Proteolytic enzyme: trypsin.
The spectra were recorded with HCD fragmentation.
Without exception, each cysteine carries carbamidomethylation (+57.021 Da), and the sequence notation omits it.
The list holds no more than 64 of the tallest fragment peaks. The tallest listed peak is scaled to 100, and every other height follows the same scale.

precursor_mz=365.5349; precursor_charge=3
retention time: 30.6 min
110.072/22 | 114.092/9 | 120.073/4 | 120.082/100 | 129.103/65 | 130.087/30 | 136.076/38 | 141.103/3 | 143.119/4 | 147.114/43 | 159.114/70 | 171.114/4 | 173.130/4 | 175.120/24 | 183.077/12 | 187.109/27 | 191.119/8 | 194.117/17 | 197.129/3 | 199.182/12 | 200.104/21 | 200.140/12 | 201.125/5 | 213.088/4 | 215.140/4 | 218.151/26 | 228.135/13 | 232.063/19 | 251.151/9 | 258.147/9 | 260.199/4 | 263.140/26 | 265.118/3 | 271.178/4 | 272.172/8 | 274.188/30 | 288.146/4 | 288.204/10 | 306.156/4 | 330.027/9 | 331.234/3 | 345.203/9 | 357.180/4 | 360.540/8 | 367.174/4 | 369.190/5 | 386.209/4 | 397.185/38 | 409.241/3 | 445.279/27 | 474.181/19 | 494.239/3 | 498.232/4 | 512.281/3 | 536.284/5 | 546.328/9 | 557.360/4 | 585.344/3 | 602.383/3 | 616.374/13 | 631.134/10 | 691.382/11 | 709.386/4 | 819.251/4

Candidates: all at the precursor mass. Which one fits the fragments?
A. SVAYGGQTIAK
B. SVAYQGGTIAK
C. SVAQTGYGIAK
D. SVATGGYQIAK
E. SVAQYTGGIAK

Option E. Matched b and y ion counts: 5 for A, 6 for B, 7 for C, 5 for D and 9 for E.

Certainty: 0.99
Marked peaks: 147.114 is y1 +K, 218.151 is y2 +A, 331.234 is y3 +I, 445.279 is y5 +GG, 546.328 is y6 +T, 709.386 is y7 +Y, 187.109 is b2 +SV, 258.147 is b3 +A, 386.209 is b4 +Q, 129.103 is y1-H2O, 130.087 is y1-NH3, 200.140 is y2-H2O, 201.125 is y2-NH3, 691.382 is y7-H2O, 159.114 is a2, 228.135 is int(GGI), 136.076 is Y immonium